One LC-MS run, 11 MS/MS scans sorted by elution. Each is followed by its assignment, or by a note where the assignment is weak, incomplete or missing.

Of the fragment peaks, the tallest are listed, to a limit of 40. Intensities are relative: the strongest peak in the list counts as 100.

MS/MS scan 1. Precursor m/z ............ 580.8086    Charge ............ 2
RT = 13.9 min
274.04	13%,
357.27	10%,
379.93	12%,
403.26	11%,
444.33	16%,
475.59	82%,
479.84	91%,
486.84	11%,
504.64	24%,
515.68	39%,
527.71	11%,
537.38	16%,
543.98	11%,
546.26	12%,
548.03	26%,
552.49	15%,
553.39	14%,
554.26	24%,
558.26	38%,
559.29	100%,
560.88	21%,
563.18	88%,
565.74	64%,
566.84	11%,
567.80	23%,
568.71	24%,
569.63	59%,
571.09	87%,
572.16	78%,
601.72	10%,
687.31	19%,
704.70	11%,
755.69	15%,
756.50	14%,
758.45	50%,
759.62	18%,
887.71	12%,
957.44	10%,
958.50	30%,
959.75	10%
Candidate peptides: {"MAAEAQK[Carbamidomethyl]QVK": "low, 55%", "MAAEAQKQVK[Carbamidomethyl]": "very low, 20%"}
Fragment matches, assuming the first: [(274.04, "b3"), (357.27, "y3-NH3"), (379.93, "y6++"), (403.26, "b4"), (444.33, "y7++"), (479.84, "y8++"), (515.68, "y9++"), (559.29, "y4"), (687.31, "y5"), (758.45, "y6"), (759.62, "y6 isotope"), (887.71, "y7"), (958.50, "y8")]

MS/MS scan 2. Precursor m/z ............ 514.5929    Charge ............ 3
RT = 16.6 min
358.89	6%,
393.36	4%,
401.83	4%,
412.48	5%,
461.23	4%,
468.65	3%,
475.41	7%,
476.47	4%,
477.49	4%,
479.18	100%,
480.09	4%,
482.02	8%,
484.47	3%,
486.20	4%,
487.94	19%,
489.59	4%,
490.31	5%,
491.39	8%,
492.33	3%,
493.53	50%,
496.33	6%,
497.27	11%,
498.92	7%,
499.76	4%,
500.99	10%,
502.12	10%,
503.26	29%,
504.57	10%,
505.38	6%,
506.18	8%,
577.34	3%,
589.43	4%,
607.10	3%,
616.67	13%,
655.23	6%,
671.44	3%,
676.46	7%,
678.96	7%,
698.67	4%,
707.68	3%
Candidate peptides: {"[Carbamidomethyl]-KKEFEM[Oxidation]SNLQSK": "very low, 15%", "K[Carbamidomethyl]KEFEM[Oxidation]SNLQSK": "very low, 10%", "KK[Carbamidomethyl]EFEM[Oxidation]SNLQSK": "very low, 5%"}
Fragment matches, assuming the first: [(475.41, "y4"), (589.43, "y5"), (676.46, "y6")]

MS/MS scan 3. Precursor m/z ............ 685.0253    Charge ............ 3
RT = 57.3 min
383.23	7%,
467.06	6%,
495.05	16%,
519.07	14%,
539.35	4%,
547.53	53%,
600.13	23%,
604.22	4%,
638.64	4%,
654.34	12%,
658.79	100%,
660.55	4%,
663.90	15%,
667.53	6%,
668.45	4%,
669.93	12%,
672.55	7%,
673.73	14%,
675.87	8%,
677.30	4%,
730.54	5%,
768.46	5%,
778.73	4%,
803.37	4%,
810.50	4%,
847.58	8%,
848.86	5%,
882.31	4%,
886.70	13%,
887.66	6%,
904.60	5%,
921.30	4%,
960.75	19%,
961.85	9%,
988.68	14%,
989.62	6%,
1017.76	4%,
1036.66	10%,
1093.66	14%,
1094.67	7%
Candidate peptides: {"[Carbamidomethyl]-YKVLNASAIPEGQYIDSK": "very low, 20%", "YK[Carbamidomethyl]VLNASAIPEGQYIDSK": "very low, 5%", "YKVLNASAIPEGQYID[Carbamidomethyl]SK": "very low, 5%"}
Fragment matches, assuming the first: [(519.07, "y9++"), (654.34, "y12++"), (803.37, "y15++"), (810.50, "y7"), (904.60, "b8"), (1017.76, "b9"), (1036.66, "y9")]

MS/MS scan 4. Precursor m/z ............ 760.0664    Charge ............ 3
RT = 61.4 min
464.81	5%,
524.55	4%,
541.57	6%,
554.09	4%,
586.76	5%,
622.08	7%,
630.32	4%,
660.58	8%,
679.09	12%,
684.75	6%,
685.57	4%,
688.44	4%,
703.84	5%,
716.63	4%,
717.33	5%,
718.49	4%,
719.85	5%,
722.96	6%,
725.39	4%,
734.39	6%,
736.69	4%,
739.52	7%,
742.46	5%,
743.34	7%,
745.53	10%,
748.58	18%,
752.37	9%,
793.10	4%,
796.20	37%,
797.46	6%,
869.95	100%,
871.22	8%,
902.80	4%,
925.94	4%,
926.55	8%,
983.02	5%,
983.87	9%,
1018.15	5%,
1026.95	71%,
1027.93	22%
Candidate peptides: {"LLSNLFANYAGADAPADK[Carbamidomethyl]GKGK": "very low, 10%", "LLSNLFANYAGADAPADKGK[Carbamidomethyl]GK": "very low, 10%", "LLSNLFANYAGADAPAD[Carbamidomethyl]KGKGK": "very low, 10%", "LLSNLFANYAGAD[Carbamidomethyl]APADKGKGK": "very low, 5%"}
Fragment matches, assuming the first: [(688.44, "b6"), (796.20, "y16++"), (925.94, "y18++"), (983.02, "y19++"), (1026.95, "y20++")]

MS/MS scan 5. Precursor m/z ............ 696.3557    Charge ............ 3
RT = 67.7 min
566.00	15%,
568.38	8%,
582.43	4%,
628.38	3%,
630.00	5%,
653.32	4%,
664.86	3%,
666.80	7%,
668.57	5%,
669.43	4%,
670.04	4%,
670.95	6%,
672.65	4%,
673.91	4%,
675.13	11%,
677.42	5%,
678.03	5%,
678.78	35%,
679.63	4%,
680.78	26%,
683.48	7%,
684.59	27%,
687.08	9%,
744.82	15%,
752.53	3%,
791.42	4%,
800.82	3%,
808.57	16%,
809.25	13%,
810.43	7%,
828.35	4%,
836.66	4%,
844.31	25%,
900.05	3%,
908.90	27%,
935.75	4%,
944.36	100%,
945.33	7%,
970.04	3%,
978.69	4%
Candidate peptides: {"AQAEAQQPVFN[Deamidated]TLRDELR": "low, 55%", "AQAEAQQ[Deamidated]PVFNTLRDELR": "very low, 20%", "AQAEAQ[Deamidated]QPVFNTLRDELR": "very low, 5%"}
Fragment matches, assuming the first: [(680.78, "y11++"), (744.82, "y12++"), (809.25, "y13++"), (844.31, "y14++"), (908.90, "y15++"), (944.36, "y16++")]

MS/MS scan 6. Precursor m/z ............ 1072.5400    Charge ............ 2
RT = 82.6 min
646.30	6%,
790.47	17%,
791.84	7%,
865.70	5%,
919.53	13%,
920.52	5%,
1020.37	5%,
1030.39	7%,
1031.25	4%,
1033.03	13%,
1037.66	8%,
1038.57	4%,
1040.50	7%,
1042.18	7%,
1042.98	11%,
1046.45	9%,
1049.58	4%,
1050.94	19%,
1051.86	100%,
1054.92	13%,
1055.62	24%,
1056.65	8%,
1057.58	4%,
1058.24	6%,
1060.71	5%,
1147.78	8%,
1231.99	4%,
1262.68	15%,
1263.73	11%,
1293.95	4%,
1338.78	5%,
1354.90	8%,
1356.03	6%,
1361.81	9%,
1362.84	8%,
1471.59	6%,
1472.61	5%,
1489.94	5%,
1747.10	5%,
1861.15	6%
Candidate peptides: {"IK[Carbamyl]LEQQVDDLEGSLEQEK": "very low, 20%", "[Carbamyl]-IKLEQQVDDLEGSLEQEK": "very low, 20%"}
Fragment matches, assuming the first: [(646.30, "y5"), (790.47, "y7"), (865.70, "b7-NH3"), (919.53, "y8"), (920.52, "y8 isotope"), (1147.78, "y10"), (1262.68, "y11"), (1263.73, "y11 isotope"), (1354.90, "b11"), (1356.03, "b11 isotope"), (1361.81, "y12"), (1362.84, "y12 isotope"), (1489.94, "y13")]

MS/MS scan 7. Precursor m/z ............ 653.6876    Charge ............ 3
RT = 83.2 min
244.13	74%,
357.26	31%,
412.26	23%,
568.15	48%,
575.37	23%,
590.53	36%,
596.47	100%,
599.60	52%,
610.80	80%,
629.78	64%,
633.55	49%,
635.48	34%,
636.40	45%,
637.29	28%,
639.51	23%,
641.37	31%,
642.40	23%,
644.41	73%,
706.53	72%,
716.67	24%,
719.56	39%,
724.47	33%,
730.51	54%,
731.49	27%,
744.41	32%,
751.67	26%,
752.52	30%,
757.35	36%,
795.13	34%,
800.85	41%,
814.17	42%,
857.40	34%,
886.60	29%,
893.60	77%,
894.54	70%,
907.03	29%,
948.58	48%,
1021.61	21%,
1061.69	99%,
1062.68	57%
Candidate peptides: {"[Carbamidomethyl]-VKNLTEEMAGLDEIIVK": "very low, 25%"}
Fragment matches: [(716.67, "y6"), (724.47, "y13++"), (744.41, "b13++"), (800.85, "b14++"), (857.40, "b15++"), (886.60, "y8"), (907.03, "b16++")]

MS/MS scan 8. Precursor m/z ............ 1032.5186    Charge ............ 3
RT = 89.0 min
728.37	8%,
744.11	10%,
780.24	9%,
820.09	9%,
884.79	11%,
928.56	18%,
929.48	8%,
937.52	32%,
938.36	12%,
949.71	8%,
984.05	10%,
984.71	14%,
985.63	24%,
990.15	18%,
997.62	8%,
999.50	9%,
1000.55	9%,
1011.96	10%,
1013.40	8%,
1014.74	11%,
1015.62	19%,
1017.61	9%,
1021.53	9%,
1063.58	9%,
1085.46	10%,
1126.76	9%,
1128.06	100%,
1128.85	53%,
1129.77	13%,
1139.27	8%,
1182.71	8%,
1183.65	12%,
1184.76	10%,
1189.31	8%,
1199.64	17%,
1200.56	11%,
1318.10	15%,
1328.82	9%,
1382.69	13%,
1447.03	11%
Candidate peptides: {"[Carbamidomethyl]-KQLEAEKLELQSALEEAEASLEHEEGK": "very low, 35%", "K[Carbamidomethyl]QLEAEKLELQSALEEAEASLEHEEGK": "very low, 10%", "KQLEAEK[Carbamidomethyl]LELQSALEEAEASLEHEEGK": "very low, 10%", "KQLE[Carbamidomethyl]AEKLELQSALEEAEASLEHEEGK": "very low, 5%"}
Fragment matches, assuming the first: [(820.09, "b14++"), (884.79, "b15++ or b7"), (928.56, "y8"), (929.48, "y8 isotope"), (984.71, "b17++"), (985.63, "y18++"), (997.62, "b8"), (999.50, "y9"), (1126.76, "b9"), (1128.06, "b20++"), (1182.71, "y11-NH3"), (1199.64, "y11"), (1200.56, "y11 isotope"), (1318.10, "b23++"), (1328.82, "y12"), (1447.03, "b25++ or y26-H2O++")]

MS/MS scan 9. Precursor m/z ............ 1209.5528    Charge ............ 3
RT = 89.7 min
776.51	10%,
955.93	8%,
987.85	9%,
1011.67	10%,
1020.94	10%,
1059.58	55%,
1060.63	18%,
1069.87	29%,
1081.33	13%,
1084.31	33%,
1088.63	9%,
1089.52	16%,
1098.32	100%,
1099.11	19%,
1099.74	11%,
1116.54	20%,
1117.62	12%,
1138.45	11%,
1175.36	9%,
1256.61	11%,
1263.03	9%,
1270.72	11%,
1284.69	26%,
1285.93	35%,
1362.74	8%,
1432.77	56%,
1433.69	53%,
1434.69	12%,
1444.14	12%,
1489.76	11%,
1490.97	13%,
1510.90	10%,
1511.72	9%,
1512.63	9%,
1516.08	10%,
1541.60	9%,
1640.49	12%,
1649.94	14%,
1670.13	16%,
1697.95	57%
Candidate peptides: no peptide assigned

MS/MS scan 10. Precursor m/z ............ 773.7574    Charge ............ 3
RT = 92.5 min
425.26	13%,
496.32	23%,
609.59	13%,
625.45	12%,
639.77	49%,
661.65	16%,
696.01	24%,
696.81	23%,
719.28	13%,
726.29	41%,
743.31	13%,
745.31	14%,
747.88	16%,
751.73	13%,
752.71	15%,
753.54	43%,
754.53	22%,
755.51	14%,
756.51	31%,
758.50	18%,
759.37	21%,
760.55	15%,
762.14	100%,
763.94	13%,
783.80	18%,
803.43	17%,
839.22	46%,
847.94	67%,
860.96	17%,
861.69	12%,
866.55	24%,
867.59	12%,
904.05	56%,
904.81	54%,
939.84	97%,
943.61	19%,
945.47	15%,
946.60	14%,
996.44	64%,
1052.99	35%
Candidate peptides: {"QSILAIQN[Deamidated]EVEKVIQSYSIR": "low, 60%", "QSILAIQ[Deamidated]NEVEKVIQSYSIR": "very low, 25%", "QSILAIQNEVEKVIQ[Deamidated]SYSIR": "very low, 5%"}
Fragment matches, assuming the first: [(425.26, "b4-NH3"), (496.32, "b5-NH3"), (625.45, "y5"), (661.65, "y11++"), (726.29, "y12++"), (753.54, "y6"), (783.80, "y13++ or b14++"), (847.94, "b15++ or y14++"), (866.55, "y7"), (867.59, "y7 isotope"), (904.05, "y15++"), (939.84, "y16++"), (996.44, "y17++"), (1052.99, "y18++")]

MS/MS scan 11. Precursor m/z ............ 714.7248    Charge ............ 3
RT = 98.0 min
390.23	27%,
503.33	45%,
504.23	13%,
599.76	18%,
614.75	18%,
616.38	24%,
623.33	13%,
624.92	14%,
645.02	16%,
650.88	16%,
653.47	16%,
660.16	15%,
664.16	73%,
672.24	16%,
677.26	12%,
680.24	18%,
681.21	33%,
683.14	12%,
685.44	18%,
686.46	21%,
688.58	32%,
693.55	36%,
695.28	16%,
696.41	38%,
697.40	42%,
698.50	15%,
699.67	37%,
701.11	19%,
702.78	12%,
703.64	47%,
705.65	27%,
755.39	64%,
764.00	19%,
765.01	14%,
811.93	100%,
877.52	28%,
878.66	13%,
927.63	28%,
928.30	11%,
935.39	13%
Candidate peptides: {"[Carbamidomethyl]-ISVPRDVMLEELSLLTNR": "very low, 20%", "ISVPRDVM[Carbamidomethyl]LEELSLLTNR": "very low, 10%"}
Fragment matches, assuming the first: [(390.23, "y3"), (503.33, "y4"), (504.23, "y4 isotope"), (599.76, "b10++"), (616.38, "y5"), (660.16, "y11++"), (664.16, "b11++"), (685.44, "y6-H2O"), (686.46, "y6-NH3"), (703.64, "y6"), (764.00, "b13++"), (927.63, "b16++ or y8-H2O")]

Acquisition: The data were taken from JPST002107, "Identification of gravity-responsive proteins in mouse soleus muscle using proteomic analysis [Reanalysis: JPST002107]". The sample originates from Mus musculus. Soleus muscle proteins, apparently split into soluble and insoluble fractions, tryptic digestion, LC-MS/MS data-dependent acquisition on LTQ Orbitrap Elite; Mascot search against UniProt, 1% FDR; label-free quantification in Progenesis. Experimental condition: strain: C57BL/6J; material: soleus muscle; treatment: hindlimb unloading. Protein digestion was performed with trypsin. For these measurements the instrument was LTQ Orbitrap Elite. Fragments were measured at unit resolution, so match them within 0.5 m/z.